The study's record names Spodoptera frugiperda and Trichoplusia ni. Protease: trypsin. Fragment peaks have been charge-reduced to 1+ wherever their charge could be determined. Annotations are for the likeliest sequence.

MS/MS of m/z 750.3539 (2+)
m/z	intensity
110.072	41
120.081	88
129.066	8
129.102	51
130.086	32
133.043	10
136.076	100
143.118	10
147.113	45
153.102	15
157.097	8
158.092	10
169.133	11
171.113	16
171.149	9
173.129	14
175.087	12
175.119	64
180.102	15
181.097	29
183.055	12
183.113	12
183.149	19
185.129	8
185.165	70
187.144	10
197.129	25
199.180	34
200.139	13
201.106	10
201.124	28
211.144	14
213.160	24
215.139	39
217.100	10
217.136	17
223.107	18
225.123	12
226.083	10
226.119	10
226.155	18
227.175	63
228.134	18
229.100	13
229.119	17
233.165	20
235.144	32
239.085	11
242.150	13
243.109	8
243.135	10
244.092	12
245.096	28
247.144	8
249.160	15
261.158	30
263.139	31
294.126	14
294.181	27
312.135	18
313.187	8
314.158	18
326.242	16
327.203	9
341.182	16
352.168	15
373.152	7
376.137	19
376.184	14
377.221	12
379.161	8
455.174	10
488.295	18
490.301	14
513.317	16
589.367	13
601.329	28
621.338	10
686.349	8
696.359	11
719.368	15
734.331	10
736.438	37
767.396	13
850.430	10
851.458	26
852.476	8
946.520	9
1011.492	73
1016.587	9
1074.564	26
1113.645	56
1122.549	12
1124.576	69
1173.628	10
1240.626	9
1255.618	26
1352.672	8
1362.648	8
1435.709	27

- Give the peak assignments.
  y(1) +R (175.12), y(4) +LTT (490.30), y(5) +V (589.37), y(6) +F (736.44), y(7) +D (851.46), y(8) +C[+57.0215] (1011.49), y(9) +L (1124.58), y(10) +M (1255.62), y(11) +P (1352.67), b(2) +M[+15.9949]P (245.10), b(3) +M (376.14), y(1)-NH3 (158.09), b(2)-CH4SO (181.10), a(2) (217.10), imm F (120.08), imm C(cam) (133.04)

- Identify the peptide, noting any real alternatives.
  {"M[+15.9949]PMLC[+57.0215]DFVLTTR": "secure"}